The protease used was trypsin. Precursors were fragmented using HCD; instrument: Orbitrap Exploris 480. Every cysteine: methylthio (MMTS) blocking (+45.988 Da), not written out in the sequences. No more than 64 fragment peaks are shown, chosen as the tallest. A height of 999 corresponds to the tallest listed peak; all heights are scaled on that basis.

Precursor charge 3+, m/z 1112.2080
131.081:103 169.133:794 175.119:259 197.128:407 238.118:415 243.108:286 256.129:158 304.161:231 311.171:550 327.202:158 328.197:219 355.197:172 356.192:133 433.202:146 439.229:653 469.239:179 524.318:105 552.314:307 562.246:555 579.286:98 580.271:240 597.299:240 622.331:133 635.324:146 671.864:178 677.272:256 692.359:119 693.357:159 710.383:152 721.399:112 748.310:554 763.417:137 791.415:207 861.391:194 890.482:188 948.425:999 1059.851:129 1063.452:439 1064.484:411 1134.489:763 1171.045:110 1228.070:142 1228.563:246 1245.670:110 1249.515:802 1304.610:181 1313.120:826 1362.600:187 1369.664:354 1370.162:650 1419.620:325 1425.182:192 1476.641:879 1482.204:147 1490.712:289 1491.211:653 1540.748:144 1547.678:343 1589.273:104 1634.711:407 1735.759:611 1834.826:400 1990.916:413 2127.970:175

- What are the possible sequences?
  ASPVNQIGLNNVHGVVTSAGGLDADSIADEEER
Estimated probability: 0.99

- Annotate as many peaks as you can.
  131.081 a2
169.133 internal PV-CO
175.119 y1
197.128 internal PV
238.118 b3-H2O
243.108 internal NQ
256.129 b3
304.161 y2
311.171 internal PVN
327.202 a4
355.197 b4
356.192 internal NQI
433.202 y3
439.229 internal PVNQ
469.239 b5
552.314 internal PVNQI
562.246 y4
579.286 b6-H2O
580.271 b6-NH3
597.299 b6
677.272 y5
693.357 b7-NH3
710.383 b7
748.310 y6
861.391 y7
948.425 y8
1063.452 y9
1064.484 y21++
1134.489 y10
1171.045 y23++
1228.070 y24++
1228.563 y24++ isotope
1249.515 y11
1304.610 y26-NH3++
1313.120 y26++
1362.600 y12
1369.664 y27++
1370.162 y27++ isotope
1419.620 y13
1425.182 y28-NH3++
1476.641 y14
1482.204 y29-NH3++
1490.712 y29++
1491.211 y29++ isotope
1547.678 y15
1634.711 y16
1735.759 y17
1834.826 y18
1990.916 y20
2127.970 y21

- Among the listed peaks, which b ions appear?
  b3, b4, b5, b6 and b7.

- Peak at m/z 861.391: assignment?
  What appears at m/z 861.391 is y7, namely the last 7 residues (IADEEER), charge 1+.